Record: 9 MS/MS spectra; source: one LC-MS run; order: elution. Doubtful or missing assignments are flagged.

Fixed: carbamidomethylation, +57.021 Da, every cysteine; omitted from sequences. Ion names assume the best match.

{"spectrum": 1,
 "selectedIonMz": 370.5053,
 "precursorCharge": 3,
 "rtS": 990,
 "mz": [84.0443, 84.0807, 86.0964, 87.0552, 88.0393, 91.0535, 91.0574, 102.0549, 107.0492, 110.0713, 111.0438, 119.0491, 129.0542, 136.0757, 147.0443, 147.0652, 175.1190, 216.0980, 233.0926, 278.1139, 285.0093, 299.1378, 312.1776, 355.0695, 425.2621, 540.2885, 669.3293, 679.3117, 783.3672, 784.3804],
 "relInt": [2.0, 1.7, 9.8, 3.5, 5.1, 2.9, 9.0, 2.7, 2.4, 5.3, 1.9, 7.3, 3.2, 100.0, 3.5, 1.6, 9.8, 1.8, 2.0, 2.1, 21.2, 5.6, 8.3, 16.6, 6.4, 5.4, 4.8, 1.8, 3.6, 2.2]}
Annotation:
136.0757 imm. Y
175.1190 y1
86.0964 imm. L/I
312.1776 y2
425.2621 y3
299.1378 a2
540.2885 y4
110.0713 imm. H
88.0393 imm. D
669.3293 y5
783.3672 y6
87.0552 imm. N
102.0549 imm. E
278.1139 int(YN)
84.0443 imm. E-H2O
Sequences that fit:
- YYNEDIHR | 99%

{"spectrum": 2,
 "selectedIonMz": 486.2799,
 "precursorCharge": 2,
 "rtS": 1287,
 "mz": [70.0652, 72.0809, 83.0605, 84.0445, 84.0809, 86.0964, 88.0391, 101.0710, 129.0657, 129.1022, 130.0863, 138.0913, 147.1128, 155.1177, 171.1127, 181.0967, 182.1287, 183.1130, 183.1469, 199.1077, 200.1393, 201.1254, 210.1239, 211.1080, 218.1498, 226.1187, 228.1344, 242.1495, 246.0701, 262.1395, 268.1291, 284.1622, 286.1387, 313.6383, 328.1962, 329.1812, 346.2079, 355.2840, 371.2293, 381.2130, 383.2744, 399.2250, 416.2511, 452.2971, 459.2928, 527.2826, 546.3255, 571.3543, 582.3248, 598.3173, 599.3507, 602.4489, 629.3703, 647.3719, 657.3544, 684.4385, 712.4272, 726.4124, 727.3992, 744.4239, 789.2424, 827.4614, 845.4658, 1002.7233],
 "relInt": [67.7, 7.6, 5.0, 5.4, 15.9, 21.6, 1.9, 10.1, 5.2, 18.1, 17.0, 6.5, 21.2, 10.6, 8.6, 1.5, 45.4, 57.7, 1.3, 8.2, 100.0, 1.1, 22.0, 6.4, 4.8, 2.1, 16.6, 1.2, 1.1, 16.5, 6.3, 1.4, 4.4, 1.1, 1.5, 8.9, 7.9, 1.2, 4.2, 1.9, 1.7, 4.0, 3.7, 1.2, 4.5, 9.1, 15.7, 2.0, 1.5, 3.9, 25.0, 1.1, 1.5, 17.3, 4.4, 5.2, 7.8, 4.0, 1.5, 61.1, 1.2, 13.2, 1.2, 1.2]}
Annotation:
200.1393 a2
70.0652 imm. P
744.4239 y7
210.1239 b2-H2O
86.0964 imm. L/I
147.1128 y1
129.1022 y1-H2O
647.3719 y6
130.0863 y1-NH3
228.1344 b2
84.0809 imm. K-NH3
546.3255 y5
101.0710 a1
527.2826 int(PTSLQ)
329.1812 y3-NH3
171.1127 int(PT-CO)
199.1077 int(PT)
346.2079 y3
72.0809 imm. V
211.1080 b2-NH3
268.1291 int(PTS-H2O)
84.0445 imm. Q-NH3
218.1498 y2
459.2928 y4
286.1387 int(PTS)
399.2250 int(PTSL)
726.4124 y7-H2O
598.3173 int(PTSLQA)
181.0967 int(PT-H2O)
328.1962 y3-H2O
727.3992 y7-NH3
242.1495 int(LQ)
201.1254 y2-NH3
Sequences that fit:
- QVPTSLQAK | 99%

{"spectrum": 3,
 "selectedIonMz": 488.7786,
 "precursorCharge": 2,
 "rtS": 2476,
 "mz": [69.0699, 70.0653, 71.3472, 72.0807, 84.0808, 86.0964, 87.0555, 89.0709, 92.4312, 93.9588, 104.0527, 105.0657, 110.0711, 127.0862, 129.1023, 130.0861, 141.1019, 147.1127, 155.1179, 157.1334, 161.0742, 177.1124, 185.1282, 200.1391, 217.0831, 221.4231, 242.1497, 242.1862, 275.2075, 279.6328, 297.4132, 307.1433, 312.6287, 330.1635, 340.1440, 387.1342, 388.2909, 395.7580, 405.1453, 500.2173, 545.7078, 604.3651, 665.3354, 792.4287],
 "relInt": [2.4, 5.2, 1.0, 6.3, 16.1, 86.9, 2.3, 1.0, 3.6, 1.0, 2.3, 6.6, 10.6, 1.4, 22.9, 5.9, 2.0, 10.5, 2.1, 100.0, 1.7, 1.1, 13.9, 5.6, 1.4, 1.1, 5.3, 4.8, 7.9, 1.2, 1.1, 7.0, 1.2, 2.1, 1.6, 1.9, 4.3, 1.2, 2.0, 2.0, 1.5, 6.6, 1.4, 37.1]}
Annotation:
157.1334 a2
86.0964 imm. L/I
792.4287 y7
129.1023 y1-H2O
84.0808 imm. K-NH3
185.1282 b2
147.1127 y1
275.2075 y2
604.3651 y5
130.0861 y1-NH3
242.1497 b3
242.1862 int(LK)
388.2909 y3
104.0527 imm. M
330.1635 int(SEL)
405.1453 int(GMSE)
217.0831 int(SE)
Sequences that fit:
- AIGMSELKK | 99%

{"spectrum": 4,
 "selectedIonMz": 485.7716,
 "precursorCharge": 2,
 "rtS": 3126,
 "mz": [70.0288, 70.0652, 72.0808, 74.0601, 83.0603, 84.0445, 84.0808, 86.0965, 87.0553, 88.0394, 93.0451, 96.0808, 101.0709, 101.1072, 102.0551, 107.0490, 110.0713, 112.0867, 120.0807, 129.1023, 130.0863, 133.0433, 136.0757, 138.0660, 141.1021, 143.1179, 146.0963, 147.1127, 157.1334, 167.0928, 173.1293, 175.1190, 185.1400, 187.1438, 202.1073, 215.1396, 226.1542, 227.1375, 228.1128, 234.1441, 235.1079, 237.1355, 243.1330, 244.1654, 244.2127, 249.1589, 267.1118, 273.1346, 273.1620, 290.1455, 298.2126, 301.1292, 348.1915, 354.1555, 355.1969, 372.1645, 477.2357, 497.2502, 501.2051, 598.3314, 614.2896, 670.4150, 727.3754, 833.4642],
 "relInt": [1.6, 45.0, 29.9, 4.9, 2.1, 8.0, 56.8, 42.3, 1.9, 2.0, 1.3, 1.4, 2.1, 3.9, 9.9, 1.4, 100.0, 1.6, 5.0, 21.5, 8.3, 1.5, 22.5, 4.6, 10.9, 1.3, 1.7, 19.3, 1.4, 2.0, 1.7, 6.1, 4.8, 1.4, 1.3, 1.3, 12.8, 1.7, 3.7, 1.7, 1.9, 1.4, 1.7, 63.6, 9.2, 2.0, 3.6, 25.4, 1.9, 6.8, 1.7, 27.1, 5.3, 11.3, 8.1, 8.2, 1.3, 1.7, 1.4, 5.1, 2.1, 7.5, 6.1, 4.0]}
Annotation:
110.0713 imm. H
244.1654 y2
84.0808 imm. K-NH3
70.0652 imm. P
86.0965 imm. L/I
301.1292 b2
273.1346 a2
136.0757 imm. Y
129.1023 y1-H2O
147.1127 y1
226.1542 y2-H2O
354.1555 b3-H2O
102.0551 imm. E
130.0863 y1-NH3
372.1645 b3
355.1969 y3-H2O
84.0445 imm. E-H2O
670.4150 y6
727.3754 b6
348.1915 int(YAI)
598.3314 b5
833.4642 y7
101.1072 imm. K
235.1079 int(YA)
243.1330 b4++
298.2126 int(AIL)
227.1375 y2-NH3
Sequences that fit:
- HYAILEPK | 50%
- HYALLEPK | 50%
The I/L forms fit the peaks equally well.

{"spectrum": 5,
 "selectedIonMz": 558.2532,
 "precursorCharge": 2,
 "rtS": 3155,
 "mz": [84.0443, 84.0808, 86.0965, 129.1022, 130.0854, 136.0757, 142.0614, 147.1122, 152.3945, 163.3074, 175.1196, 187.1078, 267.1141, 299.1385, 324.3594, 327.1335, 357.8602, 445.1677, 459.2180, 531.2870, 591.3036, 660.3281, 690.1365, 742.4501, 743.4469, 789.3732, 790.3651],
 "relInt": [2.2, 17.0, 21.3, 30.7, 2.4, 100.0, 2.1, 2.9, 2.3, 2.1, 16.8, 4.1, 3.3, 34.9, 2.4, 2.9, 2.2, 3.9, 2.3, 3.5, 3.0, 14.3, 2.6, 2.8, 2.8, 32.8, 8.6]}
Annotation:
136.0757 imm. Y
299.1385 a2
789.3732 y6
86.0965 imm. L/I
175.1196 y1
660.3281 y5
531.2870 y4
327.1335 b2
84.0443 imm. E-H2O
Sequences that fit:
- YYEEIQDR | 95%

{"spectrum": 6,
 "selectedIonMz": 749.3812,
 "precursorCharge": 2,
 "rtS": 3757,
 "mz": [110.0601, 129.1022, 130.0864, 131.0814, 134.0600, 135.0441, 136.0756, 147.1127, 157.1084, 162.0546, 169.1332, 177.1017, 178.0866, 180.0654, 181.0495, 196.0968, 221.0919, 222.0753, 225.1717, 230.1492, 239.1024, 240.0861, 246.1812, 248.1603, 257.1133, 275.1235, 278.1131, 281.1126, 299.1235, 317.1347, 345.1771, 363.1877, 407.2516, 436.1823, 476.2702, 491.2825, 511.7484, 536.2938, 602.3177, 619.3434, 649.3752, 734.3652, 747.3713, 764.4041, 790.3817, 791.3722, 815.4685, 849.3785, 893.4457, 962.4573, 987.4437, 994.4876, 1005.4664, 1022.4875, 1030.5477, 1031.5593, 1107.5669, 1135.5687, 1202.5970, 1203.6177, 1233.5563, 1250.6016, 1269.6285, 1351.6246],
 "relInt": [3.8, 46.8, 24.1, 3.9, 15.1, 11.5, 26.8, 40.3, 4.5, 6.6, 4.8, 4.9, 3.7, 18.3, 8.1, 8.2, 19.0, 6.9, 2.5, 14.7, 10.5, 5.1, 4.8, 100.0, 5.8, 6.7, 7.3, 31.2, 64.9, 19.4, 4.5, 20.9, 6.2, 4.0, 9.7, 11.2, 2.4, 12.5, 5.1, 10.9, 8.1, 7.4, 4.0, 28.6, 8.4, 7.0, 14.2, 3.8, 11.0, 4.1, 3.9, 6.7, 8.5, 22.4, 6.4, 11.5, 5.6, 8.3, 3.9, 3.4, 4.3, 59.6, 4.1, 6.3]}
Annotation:
248.1603 y2
1250.6016 b10
129.1022 y1-H2O
147.1127 y1
764.4041 b6
130.0864 y1-NH3
1022.4875 b8
363.1877 y3
230.1492 y2-H2O
536.2938 b4
893.4457 b7
476.2702 y4
1005.4664 b8-NH3
1135.5687 b9
649.3752 b5
994.4876 a8
407.2516 b3
345.1771 y3-H2O
962.4573 y8
747.3713 b6-NH3
849.3785 y7
511.7484 b8++
Sequences that fit:
- RIHEIDEELDTK | 99%

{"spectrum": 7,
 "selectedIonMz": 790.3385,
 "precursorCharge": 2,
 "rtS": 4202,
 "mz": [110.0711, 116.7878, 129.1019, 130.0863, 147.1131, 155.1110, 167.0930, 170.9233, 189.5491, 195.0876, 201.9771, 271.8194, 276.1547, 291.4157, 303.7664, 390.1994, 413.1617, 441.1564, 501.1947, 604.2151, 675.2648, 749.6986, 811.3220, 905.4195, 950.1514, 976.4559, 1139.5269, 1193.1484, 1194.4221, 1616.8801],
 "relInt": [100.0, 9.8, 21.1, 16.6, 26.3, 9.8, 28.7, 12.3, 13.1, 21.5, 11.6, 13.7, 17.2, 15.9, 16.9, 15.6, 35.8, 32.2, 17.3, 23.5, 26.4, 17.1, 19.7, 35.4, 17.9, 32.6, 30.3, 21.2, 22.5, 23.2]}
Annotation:
110.0711 imm. H
413.1617 a4
905.4195 y8
976.4559 y9
441.1564 b4
1139.5269 y10
167.0930 int(GH-CO)
675.2648 b6
147.1131 y1
604.2151 b5
195.0876 int(GH)
129.1019 y1-H2O
276.1547 y2
130.0863 y1-NH3
390.1994 y3
Sequences that fit:
- DMGHYAASDEINEK | 90%

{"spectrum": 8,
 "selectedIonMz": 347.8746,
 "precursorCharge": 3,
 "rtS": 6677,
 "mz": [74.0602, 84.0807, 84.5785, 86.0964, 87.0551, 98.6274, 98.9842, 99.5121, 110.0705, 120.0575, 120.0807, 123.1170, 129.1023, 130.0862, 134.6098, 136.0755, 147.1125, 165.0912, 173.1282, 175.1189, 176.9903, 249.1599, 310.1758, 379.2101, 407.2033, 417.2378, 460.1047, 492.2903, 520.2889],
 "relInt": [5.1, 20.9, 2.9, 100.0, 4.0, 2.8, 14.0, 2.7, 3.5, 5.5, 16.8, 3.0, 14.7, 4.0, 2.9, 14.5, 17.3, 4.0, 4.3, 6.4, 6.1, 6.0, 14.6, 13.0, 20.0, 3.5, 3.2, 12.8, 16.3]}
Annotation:
86.0964 imm. L/I
84.0807 imm. K-NH3
407.2033 b3
147.1125 y1
520.2889 b4
129.1023 y1-H2O
310.1758 y2
136.0755 imm. Y
379.2101 a3
492.2903 a4
74.0602 y1++
130.0862 y1-NH3
Sequences that fit:
- RSYLVLYK | 95%

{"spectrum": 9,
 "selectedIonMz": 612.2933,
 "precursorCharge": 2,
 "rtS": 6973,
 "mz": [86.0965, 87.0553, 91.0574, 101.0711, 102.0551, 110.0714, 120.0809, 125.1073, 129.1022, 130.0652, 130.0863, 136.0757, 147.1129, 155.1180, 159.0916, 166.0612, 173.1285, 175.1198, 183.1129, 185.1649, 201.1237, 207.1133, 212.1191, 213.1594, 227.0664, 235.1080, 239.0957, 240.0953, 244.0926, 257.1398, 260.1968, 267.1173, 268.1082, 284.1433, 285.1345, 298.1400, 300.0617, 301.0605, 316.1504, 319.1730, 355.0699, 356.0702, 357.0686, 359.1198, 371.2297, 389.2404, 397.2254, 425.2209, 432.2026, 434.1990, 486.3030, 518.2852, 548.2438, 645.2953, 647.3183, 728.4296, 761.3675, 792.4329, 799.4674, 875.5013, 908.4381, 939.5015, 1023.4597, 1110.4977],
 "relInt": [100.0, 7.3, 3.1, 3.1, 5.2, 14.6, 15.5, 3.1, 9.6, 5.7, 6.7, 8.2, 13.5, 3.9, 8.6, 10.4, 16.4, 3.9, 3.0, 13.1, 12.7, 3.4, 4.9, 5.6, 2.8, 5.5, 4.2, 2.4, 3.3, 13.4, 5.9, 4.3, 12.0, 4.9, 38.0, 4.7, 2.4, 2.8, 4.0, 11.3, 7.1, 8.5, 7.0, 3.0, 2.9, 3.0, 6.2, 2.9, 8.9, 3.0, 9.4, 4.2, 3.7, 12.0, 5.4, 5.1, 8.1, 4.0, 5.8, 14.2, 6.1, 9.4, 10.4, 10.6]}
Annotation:
86.0965 imm. L/I
173.1285 a2
120.0809 imm. F
147.1129 y1
201.1237 b2
1110.4977 y9
1023.4597 y8
129.1022 y1-H2O
761.3675 y6
87.0553 imm. N
130.0863 y1-NH3
908.4381 y7
260.1968 y2
102.0551 imm. E
298.1400 b3-H2O
518.2852 y4
316.1504 b3
244.0926 int(NE)
389.2404 y3
183.1129 b2-H2O
371.2297 y3-H2O
Sequences that fit:
- LSDFNEEELK | 99%

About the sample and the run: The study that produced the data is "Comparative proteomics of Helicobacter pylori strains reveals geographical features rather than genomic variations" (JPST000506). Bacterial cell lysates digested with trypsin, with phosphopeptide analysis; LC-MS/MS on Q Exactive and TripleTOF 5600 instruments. The sample: organism: Helicobacter pylori. For digestion, trypsin was used.